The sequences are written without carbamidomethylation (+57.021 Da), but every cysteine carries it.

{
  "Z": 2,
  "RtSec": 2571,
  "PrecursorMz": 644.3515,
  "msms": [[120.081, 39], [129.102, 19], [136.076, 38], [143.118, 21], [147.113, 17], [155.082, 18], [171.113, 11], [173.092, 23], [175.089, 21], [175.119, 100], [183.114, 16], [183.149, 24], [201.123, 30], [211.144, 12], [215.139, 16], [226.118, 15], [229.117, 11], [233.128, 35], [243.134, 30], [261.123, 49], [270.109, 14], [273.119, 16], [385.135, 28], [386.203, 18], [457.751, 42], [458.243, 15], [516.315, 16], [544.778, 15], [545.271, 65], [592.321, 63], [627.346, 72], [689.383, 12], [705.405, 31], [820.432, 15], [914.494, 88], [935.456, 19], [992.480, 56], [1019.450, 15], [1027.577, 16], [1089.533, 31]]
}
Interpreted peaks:
147.113 y1
689.383 y6
914.494 y8
457.751 y8²⁺
1027.577 y9
261.123 b2
129.102 y1-H2O
233.128 a2
136.076 immonium Y
Putative peptide: YPLPQIEQATK
Match confidence: 0.90
Modifications: none | Monoisotopic mass: 1286.6871 Da | Precursor error: +1.1 ppm | Intensity explained: 27% | Bonds covered: 4 of 10 | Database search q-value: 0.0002 | Residues the ladder does not order: Y1-P2, P4-Q5, I6-T10

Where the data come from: The sample: organism: Metallosphaera javensis; material: whole cells; treatment: none (host monoculture). The proteins were cleaved with trypsin. Recorded with HCD fragmentation (instrument: Orbitrap Exploris 480).